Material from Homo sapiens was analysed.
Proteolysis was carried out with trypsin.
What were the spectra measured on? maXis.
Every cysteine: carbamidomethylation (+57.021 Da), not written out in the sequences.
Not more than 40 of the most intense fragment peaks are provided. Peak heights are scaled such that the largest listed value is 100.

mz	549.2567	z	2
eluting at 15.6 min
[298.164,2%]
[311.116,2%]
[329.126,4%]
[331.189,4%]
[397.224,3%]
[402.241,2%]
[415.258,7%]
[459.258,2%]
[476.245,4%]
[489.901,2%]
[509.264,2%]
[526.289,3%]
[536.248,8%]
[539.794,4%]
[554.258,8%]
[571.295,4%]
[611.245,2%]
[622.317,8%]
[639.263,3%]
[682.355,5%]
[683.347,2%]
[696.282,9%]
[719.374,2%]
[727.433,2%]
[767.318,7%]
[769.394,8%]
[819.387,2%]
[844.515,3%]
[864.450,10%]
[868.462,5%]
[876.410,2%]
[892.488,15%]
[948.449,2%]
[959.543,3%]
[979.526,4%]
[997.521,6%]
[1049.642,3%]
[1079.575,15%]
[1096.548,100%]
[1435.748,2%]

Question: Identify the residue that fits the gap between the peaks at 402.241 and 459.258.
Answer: Gap of 57.017 observed, consistent with residue mass 57.021 for glycine (G).

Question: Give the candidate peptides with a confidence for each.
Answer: CS(-h2o)VFYGAPSK (confidence 0.90)

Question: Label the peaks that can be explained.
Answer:
* 402.24 = y(4)
* 459.26 = y(5)
* 622.32 = y(6)
* 769.39 = y(7)
* 868.46 = y(8)
* 329.13 = b(3)
* 639.26 = b(5)
* 696.28 = b(6)
* 767.32 = b(7)
* 311.12 = b(3)-H2O

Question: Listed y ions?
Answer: y4, y5, y6, y7 and y8.

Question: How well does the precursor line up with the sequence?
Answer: The error is -2.1 ppm relative to the theoretical m/z of 549.2579.

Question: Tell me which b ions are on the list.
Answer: b3, b5, b6 and b7.

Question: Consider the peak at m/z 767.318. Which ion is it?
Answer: m/z 767.318 corresponds to b(7), i.e. the first 7 residues (CSVFYGA), charge 1+.